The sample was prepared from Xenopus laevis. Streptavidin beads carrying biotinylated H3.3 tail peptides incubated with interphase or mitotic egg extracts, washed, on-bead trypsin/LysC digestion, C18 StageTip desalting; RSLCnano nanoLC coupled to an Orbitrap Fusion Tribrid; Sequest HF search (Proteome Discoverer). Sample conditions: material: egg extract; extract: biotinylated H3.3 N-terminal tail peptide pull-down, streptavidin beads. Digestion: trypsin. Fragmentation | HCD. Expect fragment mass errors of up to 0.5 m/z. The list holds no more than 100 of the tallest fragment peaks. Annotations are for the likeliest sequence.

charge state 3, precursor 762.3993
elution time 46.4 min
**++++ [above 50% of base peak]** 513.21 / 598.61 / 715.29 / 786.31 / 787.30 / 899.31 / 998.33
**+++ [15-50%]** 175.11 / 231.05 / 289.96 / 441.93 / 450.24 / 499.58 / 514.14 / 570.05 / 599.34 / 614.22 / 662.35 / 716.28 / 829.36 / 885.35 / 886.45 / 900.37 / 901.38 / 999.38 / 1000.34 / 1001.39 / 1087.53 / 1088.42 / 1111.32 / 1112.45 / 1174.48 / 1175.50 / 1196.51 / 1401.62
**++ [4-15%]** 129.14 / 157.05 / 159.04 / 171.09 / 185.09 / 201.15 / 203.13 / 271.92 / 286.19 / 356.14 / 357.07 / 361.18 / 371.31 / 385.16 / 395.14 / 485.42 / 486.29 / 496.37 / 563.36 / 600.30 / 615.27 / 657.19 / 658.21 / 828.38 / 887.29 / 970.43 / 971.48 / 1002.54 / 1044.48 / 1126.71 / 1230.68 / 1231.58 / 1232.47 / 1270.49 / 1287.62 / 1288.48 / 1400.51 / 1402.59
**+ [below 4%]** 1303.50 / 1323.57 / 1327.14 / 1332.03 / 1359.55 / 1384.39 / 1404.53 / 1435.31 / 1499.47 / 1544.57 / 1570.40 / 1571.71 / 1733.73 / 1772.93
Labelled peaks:
m/z 157.05: y1-H2O+
m/z 175.11: y1+
m/z 371.31: b6++
m/z 450.24: b8++
m/z 499.58: b9++
m/z 513.21: y4+
m/z 514.14: y4+ 13C
m/z 614.22: y5+
m/z 615.27: y5+ 13C
m/z 715.29: y6+
m/z 716.28: y6+ 13C
m/z 786.31: y7+
m/z 787.30: y7+ 13C
m/z 828.38: b7+ or y16-H2O++
m/z 885.35: y8+
m/z 886.45: y8+ 13C
m/z 899.31: b8+
m/z 900.37: b8+ 13C
m/z 998.33: b9+
m/z 999.38: b9+ 13C
m/z 1087.53: y10+
m/z 1111.32: b10+
m/z 1112.45: b10+ 13C
m/z 1174.48: y11+
m/z 1175.50: y11+ 13C
m/z 1270.49: y12-NH3+
m/z 1287.62: y12+
m/z 1288.48: y12+ 13C
m/z 1400.51: b13+
Peptide call: VNRNQESAVLSSDVATTPLQR [confident, 99%]
Chemical formula: C94H161N31O35 | Theoretical neutral mass: 2284.1771 Da | Precursor mass error: -0.5 ppm | Share of listed intensity explained: 58% | Backbone bonds with an ion: 11 of 20 | Protein match: Eukaryotic translation initiation factor 4E nuclear import factor 1 S homeolog isoform X1 (eif4enif1.S, A0A8J1LRY4) | Species: Xenopus laevis